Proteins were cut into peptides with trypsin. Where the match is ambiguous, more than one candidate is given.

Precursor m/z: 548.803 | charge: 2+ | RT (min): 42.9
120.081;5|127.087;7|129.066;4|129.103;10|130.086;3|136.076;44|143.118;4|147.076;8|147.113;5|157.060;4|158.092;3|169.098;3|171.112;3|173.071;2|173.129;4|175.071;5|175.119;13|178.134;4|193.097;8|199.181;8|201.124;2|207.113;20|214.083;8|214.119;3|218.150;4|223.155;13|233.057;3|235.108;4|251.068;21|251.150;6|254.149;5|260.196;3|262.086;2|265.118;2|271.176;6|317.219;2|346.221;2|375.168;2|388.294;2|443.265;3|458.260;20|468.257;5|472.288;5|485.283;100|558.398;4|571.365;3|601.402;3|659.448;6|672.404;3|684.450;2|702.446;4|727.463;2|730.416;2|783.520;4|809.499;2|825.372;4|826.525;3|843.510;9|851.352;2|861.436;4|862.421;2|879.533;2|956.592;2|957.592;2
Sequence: SSGYTGIK(+43.01)IK
Assignment confidence: 0.65
Measured neutral mass: 1095.591 Da
Identified fragments: 129.10 y(1)-H2O, 130.09 y(1)-NH3, 136.08 imm Y, 147.08 a(2), 147.11 y(1), 157.06 b(2)-H2O, 175.07 b(2), 214.08 b(3)-H2O, 260.20 y(2), 601.40 y(5), 702.45 y(6)